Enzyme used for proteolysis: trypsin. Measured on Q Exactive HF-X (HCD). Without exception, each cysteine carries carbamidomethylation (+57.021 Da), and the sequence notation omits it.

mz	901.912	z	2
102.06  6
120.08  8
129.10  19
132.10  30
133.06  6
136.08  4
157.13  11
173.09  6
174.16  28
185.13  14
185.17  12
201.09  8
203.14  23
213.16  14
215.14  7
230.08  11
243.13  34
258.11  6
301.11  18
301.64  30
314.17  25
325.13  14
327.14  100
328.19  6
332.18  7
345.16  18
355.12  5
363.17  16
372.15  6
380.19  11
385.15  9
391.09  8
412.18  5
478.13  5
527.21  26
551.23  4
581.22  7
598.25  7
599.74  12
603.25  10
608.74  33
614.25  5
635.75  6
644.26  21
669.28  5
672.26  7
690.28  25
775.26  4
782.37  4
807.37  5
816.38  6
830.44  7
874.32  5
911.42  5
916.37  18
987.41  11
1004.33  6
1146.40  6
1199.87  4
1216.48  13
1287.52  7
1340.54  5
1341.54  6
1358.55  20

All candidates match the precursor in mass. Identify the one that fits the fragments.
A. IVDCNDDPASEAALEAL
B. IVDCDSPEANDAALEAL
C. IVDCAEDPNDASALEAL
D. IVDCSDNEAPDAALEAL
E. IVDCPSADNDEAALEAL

B, which is IVDCDSPEANDAALEAL.

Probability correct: 99%
Marked peaks: y1 = 132.10, y2 = 203.14, y3 = 332.18, b2 = 213.16, b3 = 328.19, b5 = 603.25, b6 = 690.28, b8 = 916.37, b9 = 987.41, b11 = 1216.48, b12 = 1287.52, b13 = 1358.55, y2-H2O = 185.13, y3-H2O = 314.17, b6-H2O = 672.26, b13-H2O = 1340.54, b13-NH3 = 1341.54, a2 = 185.17, internal-DAA = 258.11, internal-AND = 301.11, internal-ANDA = 372.15, internal-DCD = 391.09, internal-PEAN = 412.18, internal-DCDS = 478.13, internal-PEAND = 527.21, internal-PEANDA = 598.25, Imm-E = 102.06